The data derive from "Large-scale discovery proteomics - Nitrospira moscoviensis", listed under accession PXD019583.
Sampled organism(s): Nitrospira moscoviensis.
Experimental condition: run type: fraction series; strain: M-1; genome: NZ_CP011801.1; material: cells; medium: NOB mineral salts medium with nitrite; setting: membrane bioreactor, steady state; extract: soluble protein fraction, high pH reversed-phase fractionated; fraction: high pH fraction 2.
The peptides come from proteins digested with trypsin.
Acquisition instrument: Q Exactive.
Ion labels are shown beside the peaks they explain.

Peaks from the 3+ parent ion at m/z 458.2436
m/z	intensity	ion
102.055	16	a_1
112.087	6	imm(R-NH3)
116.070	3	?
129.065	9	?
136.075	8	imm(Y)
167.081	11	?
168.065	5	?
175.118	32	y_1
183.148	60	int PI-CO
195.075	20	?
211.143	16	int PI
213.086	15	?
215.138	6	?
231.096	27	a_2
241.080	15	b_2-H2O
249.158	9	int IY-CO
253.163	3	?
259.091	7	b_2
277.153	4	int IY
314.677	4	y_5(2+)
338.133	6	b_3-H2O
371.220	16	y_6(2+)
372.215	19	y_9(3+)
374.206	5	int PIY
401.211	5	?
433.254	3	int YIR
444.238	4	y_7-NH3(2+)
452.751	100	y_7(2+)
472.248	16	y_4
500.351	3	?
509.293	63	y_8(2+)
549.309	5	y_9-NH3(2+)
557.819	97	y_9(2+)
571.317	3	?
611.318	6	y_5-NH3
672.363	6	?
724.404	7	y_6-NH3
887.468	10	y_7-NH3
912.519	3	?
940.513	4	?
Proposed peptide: EEPIYIRPAER - 99%
Error: -4.1 ppm
Backbone bonds with an ion: 7 of 10
Specificity: one end was not made by the enzyme
Residues the ladder does not order: P8-E10